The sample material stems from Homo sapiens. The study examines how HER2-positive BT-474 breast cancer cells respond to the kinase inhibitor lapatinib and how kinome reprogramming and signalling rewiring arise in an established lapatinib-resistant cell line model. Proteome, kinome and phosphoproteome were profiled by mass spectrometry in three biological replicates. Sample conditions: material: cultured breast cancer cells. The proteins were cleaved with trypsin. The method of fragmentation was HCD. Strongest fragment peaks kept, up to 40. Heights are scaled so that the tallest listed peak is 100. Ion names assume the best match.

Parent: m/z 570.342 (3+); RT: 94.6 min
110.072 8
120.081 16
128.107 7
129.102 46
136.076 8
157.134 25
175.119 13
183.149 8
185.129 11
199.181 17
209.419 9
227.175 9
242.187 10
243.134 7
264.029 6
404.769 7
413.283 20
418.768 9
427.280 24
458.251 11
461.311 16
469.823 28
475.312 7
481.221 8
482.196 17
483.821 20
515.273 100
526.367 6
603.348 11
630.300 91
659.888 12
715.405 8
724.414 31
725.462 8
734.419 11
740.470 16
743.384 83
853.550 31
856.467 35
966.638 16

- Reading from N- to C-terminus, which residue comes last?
  Residue: arginine (R).

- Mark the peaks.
  175.119 -> y1 | 199.181 -> int(LL-CO) | 227.175 -> int(LL) | 242.187 -> b2 | 243.134 -> int(LE) | 418.768 -> b7-NH3(2+) | 427.280 -> b7(2+) | 458.251 -> y3 | 475.312 -> b8-NH3(2+) | 483.821 -> b8(2+) | 515.273 -> y4 | 630.300 -> y5 | 734.419 -> y12(2+) | 740.470 -> b6 | 743.384 -> y6 | 853.550 -> b7 | 856.467 -> y7 | 966.638 -> b8

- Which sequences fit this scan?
  LKKLEQLLLDGPWR
Probability: 99%

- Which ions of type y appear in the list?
  y1, y3, y4, y5, y6, y7 and y12.

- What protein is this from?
  Serine/threonine-protein kinase MRCK beta (CDC42BPB, Q9Y5S2), residues 7 to 20.